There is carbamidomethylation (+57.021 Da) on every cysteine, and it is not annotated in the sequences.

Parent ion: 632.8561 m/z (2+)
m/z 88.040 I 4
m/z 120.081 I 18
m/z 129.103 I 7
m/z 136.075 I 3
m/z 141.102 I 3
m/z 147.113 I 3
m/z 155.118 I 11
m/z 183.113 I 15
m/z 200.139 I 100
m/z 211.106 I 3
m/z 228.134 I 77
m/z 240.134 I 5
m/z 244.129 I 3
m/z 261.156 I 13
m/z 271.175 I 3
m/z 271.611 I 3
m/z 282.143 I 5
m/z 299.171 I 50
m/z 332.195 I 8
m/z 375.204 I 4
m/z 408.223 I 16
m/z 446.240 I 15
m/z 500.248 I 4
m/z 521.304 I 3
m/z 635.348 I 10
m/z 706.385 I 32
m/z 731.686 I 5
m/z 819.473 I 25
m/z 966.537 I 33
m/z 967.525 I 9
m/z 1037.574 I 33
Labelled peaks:
147.113  y1 +K
261.156  y2 +N
408.223  y3 +F
521.304  y4 +L
635.348  y5 +N
706.385  y6 +A
819.473  y7 +I
966.537  y8 +F
1037.574  y9 +A
228.134  b2 +NL
299.171  b3 +A
446.240  b4 +F
129.103  y1-18
244.129  y2-17
211.106  b2-17
282.143  b3-17
200.139  a2
271.175  a3
332.195  internal LAF
375.204  internal NLF
120.081  imm F
What it could be:
  NLAFIANLFNK [99%]
Modifications: none
Theoretical neutral mass: 1263.6976 Da
Matched intensity: 88%
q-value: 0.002
Source protein: Plastin-2 (Lcp1, Q61233)
Order not shown by the fragments: N1-L2

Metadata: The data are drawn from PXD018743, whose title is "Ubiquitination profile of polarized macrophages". The specimen is from Mus musculus. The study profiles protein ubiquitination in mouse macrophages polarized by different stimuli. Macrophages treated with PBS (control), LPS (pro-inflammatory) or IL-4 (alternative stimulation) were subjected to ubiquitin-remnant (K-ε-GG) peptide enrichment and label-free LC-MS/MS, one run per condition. The sample: material: macrophages; treatment: vehicle (PBS); extract: K-ε-GG ubiquitin remnant peptide enrichment. Proteolysis: trypsin. Spectra from Q Exactive, fragmentation method HCD.